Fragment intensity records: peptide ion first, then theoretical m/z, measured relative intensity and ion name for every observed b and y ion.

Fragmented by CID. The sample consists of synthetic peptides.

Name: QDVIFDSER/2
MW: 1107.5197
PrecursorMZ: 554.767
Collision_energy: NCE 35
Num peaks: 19
175.12 1 y1
244.09 7 b2
304.16 2 y2
327.15 1 y5^2
343.16 17 b3
383.69 4 y6^2
391.19 15 y3
433.22 2 y7^2
456.25 8 b4
490.74 1 y8^2
506.22 37 y4
603.31 2 b5
653.29 100 y5
718.34 3 b6
766.37 36 y6
805.37 1 b7
865.44 14 y7
934.42 1 b8
980.47 1 y8

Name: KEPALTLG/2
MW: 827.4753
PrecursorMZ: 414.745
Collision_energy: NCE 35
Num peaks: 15
189.12 23 y2
258.14 6 b2
270.16 2 b5^2
290.17 29 y3
320.69 6 b6^2
355.20 7 b3
377.23 100 b7^2
403.26 19 y4
426.23 6 b4
474.29 4 y5
539.32 48 b5
571.34 28 y6
640.37 75 b6
700.39 3 y7
753.45 4 b7

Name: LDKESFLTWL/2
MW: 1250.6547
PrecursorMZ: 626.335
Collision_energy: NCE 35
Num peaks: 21
229.12 5 b2
318.18 52 y2
357.21 9 b3
360.68 1 b6^2
417.22 1 b7^2
419.23 46 y3
486.26 13 b4
512.28 2 y8^2
532.31 29 y4
560.79 65 b9^2
569.79 1 y9^2
573.29 25 b5
679.38 18 y5
720.36 42 b6
766.41 6 y6
833.44 100 b7
895.46 8 y7
934.49 98 b8
1023.55 16 y8
1120.57 13 b9
1138.58 4 y9

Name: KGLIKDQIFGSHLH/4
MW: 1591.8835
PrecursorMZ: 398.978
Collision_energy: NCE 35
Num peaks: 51
135.08 1 y2^2
136.08 1 y3^3
150.11 1 b3^2
156.08 9 y1
165.09 1 y4^3
180.80 1 b5^3
184.10 1 y5^3
186.12 1 b2
203.61 7 y3^2
206.65 1 b4^2
219.14 1 b6^3
233.12 2 y6^3
247.13 3 y4^2
269.16 7 y2
270.70 1 b5^2
275.64 7 y5^2
299.21 2 b3
299.52 2 b8^3
313.50 1 y8^3
328.21 5 b6^2
348.55 1 b9^3
351.84 4 y9^3
367.55 15 b10^3
394.54 1 y10^3
396.56 1 b11^3
406.22 13 y3
412.29 11 b4
432.23 8 y11^3
442.25 4 b12^3
448.78 8 b8^2
469.75 6 y8^2
469.93 6 y12^3
488.94 100 y13^3
493.25 7 y4
522.32 2 b9^2
527.26 11 y9^2
540.39 4 b5
550.27 41 y5
591.31 9 y10^2
594.34 1 b11^2
647.85 9 y11^2
655.41 18 b6
662.87 3 b12^2
697.34 25 y6
719.41 1 b13^2
783.47 1 b7
810.43 2 y7
896.56 1 b8
938.48 1 y8
1043.62 1 b9
1053.51 1 y9